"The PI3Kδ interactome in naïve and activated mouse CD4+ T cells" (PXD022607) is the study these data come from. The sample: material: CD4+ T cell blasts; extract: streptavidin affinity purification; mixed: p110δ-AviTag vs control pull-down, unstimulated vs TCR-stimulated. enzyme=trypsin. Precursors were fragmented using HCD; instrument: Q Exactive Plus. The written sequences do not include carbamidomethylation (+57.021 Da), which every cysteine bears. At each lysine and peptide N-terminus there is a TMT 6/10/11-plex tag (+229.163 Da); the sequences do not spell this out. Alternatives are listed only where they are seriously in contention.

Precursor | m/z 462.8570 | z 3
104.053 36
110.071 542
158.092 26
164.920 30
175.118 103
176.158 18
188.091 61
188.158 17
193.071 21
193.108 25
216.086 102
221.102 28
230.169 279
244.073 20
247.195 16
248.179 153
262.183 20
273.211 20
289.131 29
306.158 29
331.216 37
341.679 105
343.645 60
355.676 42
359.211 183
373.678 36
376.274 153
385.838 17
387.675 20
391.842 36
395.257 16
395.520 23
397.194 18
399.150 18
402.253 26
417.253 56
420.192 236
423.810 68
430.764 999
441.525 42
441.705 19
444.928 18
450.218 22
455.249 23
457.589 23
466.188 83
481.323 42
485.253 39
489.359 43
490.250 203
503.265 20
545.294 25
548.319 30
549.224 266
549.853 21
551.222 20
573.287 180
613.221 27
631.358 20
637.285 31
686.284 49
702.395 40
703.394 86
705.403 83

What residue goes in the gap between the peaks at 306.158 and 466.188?
Gap of 160.030 observed, consistent with residue mass 160.031 for cysteine (C) with carbamidomethylation.

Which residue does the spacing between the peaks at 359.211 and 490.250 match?
The observed gap, 131.039, agrees with the residue mass of methionine (M), 131.040.

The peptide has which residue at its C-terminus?
Arginine (R).

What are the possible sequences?
EMM[Oxidation]HM[Oxidation]CMR
Confidence: 0.98
Competing matches: none

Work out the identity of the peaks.
imm(H): 110.071
cleaved tag: 230.169
y4-CH4SO: 549.224
b2: 490.250
b1: 359.211
b3-CH4SO: 573.287
y1: 175.118
y3: 466.188
y5-CH4SO: 686.284
precursor-CH4SO³⁺: 441.525
a1: 331.216
imm(M): 104.053
b3: 637.285
y2-NH3: 289.131
y2: 306.158
y4: 613.221
y1-NH3: 158.092
b4²⁺: 387.675

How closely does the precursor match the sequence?
Calc. m/z 462.8601, error -6.7 ppm.

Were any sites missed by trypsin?
Count: 0.

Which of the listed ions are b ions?
b1, b2, b3 and b4.

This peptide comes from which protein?
Phosphatidylinositol 4,5-bisphosphate 3-kinase catalytic subunit delta isoform (Pik3cd, O35904), residues 712 to 719 (other genes whose proteins hold it: 1).